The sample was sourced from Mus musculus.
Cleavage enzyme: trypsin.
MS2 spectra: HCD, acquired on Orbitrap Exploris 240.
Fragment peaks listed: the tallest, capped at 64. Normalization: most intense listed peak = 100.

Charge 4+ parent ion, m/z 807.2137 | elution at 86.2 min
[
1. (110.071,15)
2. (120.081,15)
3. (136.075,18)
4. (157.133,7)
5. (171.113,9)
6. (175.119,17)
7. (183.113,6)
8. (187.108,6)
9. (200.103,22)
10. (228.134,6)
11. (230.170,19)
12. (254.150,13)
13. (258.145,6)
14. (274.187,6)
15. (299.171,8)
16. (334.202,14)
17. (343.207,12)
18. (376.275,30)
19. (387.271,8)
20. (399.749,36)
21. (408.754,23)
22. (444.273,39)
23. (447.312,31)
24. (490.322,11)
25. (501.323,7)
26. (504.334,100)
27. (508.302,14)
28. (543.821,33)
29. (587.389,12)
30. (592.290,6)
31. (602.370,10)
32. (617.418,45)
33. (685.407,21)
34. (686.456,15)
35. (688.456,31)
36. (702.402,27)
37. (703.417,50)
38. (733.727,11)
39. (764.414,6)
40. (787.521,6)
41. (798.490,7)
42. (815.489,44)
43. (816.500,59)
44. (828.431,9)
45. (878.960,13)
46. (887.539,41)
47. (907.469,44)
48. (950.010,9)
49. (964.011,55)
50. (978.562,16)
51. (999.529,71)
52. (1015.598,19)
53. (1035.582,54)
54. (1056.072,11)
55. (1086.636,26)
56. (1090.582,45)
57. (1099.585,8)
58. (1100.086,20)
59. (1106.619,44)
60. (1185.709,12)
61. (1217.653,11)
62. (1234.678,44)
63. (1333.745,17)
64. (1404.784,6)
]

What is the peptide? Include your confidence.
(tmt)-LFPDIPIGYSGHETGIAISVAAVALGAK(tmt)
Est. probability: 99%

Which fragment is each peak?
376.275 = y1 | 447.312 = y2 | 504.334 = y3 | 617.418 = y4 | 688.456 = y5 | 787.521 = y6 | 490.322 = b2 | 702.402 = b4 | 815.489 = b5 | 828.431 = b13++ | 878.960 = b14++ | 907.469 = b15++ | 964.011 = b16++ | 999.529 = b17++ | 1056.072 = b18++ | 1099.585 = b19++ | 1090.582 = b19-H2O++ | 171.113 = internal-IG | 187.108 = internal-SV | 258.145 = internal-SVA | 110.071 = imm. H | 120.081 = imm. F | 136.075 = imm. Y | 230.170 = whole tag | 1100.086 = b19++ isotope
Another precursor seems to contribute: (tmt)-TGLTTLAQAVQAGYEVTVLVR, charge 3, m/z 807.13; its peaks: 175.119 = y1 | 274.187 = y2 | 387.271 = y3 | 501.323 = b3 | 587.389 = y5 | 602.370 = b4 | 686.456 = y6 | 703.417 = b5 | 816.500 = b6 | 887.539 = b7 | 978.562 = y8 | 1015.598 = b8 | 1035.582 = y9 | 1086.636 = b9 | 1106.619 = y10 | 1185.709 = b10 | 1234.678 = y11 | 1333.745 = y12 | 1404.784 = y13